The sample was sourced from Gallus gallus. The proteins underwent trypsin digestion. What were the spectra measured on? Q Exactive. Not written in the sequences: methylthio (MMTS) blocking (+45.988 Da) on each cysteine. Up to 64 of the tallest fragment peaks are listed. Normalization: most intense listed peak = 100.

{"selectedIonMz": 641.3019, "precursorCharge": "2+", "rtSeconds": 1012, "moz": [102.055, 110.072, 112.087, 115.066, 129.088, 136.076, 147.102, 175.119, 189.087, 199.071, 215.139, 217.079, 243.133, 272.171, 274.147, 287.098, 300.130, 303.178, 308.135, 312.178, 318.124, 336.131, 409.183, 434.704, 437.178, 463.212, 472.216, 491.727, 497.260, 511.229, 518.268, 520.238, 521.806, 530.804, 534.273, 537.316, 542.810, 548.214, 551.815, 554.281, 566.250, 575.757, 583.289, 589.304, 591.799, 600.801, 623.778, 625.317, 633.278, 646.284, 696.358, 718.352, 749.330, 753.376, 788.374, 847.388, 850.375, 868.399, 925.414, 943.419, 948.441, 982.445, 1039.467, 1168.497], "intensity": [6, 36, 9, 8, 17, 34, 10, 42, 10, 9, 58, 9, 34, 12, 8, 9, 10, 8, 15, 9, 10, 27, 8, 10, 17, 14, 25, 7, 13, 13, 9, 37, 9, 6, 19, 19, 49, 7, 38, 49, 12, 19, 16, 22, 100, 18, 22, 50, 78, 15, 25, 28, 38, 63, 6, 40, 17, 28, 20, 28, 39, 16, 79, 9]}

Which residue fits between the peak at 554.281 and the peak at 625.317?
Subtraction gives 71.036, which matches the residue mass of alanine (A) (71.037).

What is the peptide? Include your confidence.
LEGGGDGAAGGGAHR (99%)

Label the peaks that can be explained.
102.06 [imm(E)], 110.07 [imm(H)], 112.09 [imm(R-NH3)], 175.12 [y1], 215.14 [a2], 243.13 [b2], 287.10 [internal GGGD], 312.18 [y2], 434.70 [y10 2+], 463.21 [y11 2+], 491.73 [y12 2+], 497.26 [y5], 511.23 [y13-H2O 2+], 520.24 [y13 2+], 554.28 [y6], 575.76 [y14-H2O 2+], 625.32 [y7], 696.36 [y8], 753.38 [y9], 868.40 [y10], 925.41 [y11], 982.45 [y12], 1039.47 [y13], 1168.50 [y14]

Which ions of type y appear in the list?
y1, y2, y5, y6, y7, y8, y9, y10, y11, y12, y13 and y14.

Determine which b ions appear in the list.
b2.

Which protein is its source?
H1.10 linker histone (H1-10, A0A1D5PKI0), residues 129 to 143.

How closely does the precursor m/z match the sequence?
Error in ppm: +2.7 (calculated m/z 641.3002).